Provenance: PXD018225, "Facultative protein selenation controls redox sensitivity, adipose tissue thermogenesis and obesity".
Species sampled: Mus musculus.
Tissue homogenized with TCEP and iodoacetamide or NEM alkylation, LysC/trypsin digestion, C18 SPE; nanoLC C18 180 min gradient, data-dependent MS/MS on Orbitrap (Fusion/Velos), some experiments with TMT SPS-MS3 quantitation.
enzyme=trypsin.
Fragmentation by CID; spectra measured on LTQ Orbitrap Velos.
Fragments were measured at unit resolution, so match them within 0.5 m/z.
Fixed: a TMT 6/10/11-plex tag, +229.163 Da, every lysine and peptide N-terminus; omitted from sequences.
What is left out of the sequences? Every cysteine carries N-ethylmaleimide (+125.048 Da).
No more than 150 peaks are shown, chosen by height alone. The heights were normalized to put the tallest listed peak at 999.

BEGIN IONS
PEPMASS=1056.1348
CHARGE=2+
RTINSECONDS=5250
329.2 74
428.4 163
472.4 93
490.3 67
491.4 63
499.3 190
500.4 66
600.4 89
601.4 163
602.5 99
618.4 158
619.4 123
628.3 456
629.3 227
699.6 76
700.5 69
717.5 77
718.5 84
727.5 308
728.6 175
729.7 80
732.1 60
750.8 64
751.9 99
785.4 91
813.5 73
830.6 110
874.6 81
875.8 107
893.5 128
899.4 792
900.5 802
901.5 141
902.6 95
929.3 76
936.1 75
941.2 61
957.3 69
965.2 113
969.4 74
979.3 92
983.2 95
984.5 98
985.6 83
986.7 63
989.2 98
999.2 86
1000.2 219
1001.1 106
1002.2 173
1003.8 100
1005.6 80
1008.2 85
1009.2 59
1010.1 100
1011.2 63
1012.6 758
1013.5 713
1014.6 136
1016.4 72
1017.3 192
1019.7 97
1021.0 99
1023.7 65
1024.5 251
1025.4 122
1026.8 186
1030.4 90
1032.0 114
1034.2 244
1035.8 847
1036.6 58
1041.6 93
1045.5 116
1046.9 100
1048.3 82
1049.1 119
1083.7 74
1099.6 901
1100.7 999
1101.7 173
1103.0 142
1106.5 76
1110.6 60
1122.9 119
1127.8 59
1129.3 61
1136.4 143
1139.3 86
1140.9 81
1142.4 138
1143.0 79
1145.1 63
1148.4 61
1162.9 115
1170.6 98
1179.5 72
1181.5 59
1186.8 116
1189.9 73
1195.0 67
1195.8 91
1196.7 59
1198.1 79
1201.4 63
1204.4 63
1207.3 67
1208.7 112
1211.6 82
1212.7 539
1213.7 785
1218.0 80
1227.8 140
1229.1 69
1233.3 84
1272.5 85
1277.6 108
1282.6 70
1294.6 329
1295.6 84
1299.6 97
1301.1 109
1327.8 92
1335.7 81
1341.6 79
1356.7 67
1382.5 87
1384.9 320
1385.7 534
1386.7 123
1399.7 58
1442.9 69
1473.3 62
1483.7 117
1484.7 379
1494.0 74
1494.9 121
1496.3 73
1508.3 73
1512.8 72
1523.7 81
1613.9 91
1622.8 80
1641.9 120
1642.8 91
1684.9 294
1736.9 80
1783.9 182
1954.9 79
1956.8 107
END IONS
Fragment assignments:
m/z 490.3: y2
m/z 618.4: y3
m/z 717.5: y4
m/z 830.6: y5
m/z 901.5: y6
m/z 1099.6: y8
m/z 1212.7: y9
m/z 1327.8: y10
m/z 1384.9: y11
m/z 329.2: b1
m/z 428.4: b2
m/z 499.3: b3
m/z 628.3: b4
m/z 727.5: b5
m/z 899.4: b7
m/z 1012.6: b8
m/z 813.5: y5-NH3
m/z 600.4: a4 or y3-H2O
m/z 984.5: a8 or y7-H2O
m/z 1046.9: parent-H2O++
m/z 500.4: b3 M+1
m/z 629.3: b4 M+1
m/z 728.6: b5 M+1
m/z 902.6: y6 M+1
Putative IDs: {"VVAEVGDIPTALVQNK": "very strong, 99%"}
Modified residues: only the fixed ones | Precursor mass error: +7.0 ppm | Intensity explained: 26% | Cleavages seen: 13 of 15 | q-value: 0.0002 | Protein: Ras-related protein Rab-23 (Rab23, P35288) | Location: 107-122 | Observed mass: 2110.255 Da